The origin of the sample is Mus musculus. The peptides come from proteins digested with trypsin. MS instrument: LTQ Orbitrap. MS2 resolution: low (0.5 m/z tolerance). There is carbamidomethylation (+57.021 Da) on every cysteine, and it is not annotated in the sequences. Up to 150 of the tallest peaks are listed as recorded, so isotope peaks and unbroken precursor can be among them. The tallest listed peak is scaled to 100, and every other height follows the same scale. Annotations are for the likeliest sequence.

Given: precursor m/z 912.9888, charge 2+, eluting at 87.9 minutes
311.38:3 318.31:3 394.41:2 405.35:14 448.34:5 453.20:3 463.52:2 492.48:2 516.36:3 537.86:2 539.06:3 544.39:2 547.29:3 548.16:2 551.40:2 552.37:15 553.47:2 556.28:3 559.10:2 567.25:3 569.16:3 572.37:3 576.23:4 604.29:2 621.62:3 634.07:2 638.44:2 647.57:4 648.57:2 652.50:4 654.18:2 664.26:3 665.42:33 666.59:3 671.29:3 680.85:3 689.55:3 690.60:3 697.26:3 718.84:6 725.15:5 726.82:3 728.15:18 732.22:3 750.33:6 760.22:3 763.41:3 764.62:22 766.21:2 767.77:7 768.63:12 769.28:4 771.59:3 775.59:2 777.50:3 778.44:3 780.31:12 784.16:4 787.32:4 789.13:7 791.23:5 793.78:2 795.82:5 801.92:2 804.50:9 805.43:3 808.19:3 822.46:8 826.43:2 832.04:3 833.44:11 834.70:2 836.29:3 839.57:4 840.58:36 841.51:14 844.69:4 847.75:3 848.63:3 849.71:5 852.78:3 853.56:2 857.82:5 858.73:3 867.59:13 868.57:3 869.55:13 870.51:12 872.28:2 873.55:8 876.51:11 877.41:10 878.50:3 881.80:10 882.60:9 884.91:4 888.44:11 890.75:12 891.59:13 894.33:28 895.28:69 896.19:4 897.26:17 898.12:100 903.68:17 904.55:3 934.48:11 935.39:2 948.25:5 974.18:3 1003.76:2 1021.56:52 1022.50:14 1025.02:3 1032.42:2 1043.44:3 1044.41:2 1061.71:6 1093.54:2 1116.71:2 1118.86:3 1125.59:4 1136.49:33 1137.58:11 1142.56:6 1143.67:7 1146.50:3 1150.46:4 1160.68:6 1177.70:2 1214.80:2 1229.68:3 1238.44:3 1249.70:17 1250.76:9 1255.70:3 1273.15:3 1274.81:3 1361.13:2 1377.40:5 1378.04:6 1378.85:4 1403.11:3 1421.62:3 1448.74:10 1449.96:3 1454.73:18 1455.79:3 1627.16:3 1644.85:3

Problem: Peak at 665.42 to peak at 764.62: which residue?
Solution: The distance between the peaks is 99.20, which fits the residue mass of valine (V), 99.07.

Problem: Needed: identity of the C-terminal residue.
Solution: Arginine (R).

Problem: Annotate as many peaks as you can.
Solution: y2 +HR(+6.02) = 318.31, y3 +S = 405.35, y4 +F = 552.37, y5 +L = 665.42, y6 +V = 764.62, y8 +GL = 934.48, y9 +S = 1021.56, y10 +D = 1136.49, y11 +L = 1249.70, y13 +AQ = 1448.74, b4 = 448.34, b5 +Q = 576.23, b7 +LD = 804.50, b8 +S = 891.59, b10 +GL = 1061.71, b11 +V = 1160.68, b15 = 1644.85, b7-NH3 = 787.32, b8-H2O = 873.55, b11-H2O = 1142.56, b11-NH3 = 1143.67, b12-H2O = 1255.70, y4+i = 553.47, y5+i = 666.59, b7+i = 805.43, y8+i = 935.39, y9+i = 1022.50, y10+i = 1137.58, y11+i = 1250.76

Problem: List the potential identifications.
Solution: FTQAQLDSGLVLFSHR(+6.02) (prob. 99%)

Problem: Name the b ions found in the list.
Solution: b4, b5, b7, b8, b10, b11 and b15.

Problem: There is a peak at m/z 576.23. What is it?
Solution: The annotation at m/z 576.23 is b5, which stands for the first 5 residues (FTQAQ), charge 1+.

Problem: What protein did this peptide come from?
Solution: Chondroitin sulfate proteoglycan 4 (Cspg4, Q8VHY0), residues 1539 to 1554.

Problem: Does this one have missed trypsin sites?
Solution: No.